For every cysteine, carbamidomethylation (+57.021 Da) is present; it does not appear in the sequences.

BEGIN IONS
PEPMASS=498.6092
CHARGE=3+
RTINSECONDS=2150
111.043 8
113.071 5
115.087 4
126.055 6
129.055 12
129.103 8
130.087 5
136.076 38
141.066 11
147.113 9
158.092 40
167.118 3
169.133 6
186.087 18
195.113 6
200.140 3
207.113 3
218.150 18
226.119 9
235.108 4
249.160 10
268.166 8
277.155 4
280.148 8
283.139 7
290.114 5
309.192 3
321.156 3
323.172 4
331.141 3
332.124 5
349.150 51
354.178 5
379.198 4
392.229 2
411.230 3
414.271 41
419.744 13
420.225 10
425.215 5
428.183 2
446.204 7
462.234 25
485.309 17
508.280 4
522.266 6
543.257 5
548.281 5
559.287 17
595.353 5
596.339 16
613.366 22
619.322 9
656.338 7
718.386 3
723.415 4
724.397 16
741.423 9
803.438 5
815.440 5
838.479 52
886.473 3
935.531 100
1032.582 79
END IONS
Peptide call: NAYIPPPQQAPVAK (99%)
Modifications: none; Elemental formula: C69H108N18O19; Calculated monoisotopic mass: 1492.8038 Da; Precursor error: +1.3 ppm; Share of listed intensity explained: 86%; Bond coverage: 11 of 13; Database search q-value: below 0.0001; Protein match: SH3 domain-containing protein (SMACR_07376, A0A8S8ZRZ9); Taxon: Sordaria macrospora; Measured neutral mass: 1492.806 Da; Order not shown by the fragments: N1-A2, P11-V12
Matched peaks: y1-18 at 129.103, y1-17 at 130.087, Y immonium at 136.076, y1 at 147.113, a2 at 158.092, int PP-28 at 167.118, b2 at 186.087, int PP at 195.113, y2-18 at 200.140, int AY-28 at 207.113, y2 at 218.150, int PQ at 226.119, int AY at 235.108, int YI-28 at 249.160, int APV at 268.166, int YI at 277.155, a3 at 321.156, int PPQ at 323.172, b3-18 at 331.141, b3-17 at 332.124, b3 at 349.150, int PQQ at 354.178, y8-17^2 at 411.230, y4 at 414.271, y8^2 at 419.744, int PPPQ at 420.225, int PQQA at 425.215, b4 at 462.234, y5 at 485.309, y10-17^2 at 508.280, int PPQQA at 522.266, int PPPQQ at 548.281, b5 at 559.287, y6-17 at 596.339, y6 at 613.366, int PPPQQA at 619.322, b6 at 656.338, y7-17 at 724.397, y7 at 741.423, y8 at 838.479, y9 at 935.531, y10 at 1032.582

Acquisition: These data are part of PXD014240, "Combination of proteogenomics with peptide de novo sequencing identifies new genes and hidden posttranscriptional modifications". The sample originates from Sordaria macrospora. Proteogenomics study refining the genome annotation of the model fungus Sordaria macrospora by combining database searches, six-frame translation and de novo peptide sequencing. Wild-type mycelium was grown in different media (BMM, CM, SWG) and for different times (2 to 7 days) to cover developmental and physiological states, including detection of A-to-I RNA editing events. The sample: strain: R19027 (wild type); genotype: wild type; genome: PRJNA391581; material: mycelium; time: 7 days; medium: BMM liquid medium; method: trypsin digestion, pH 8. The digestion used trypsin.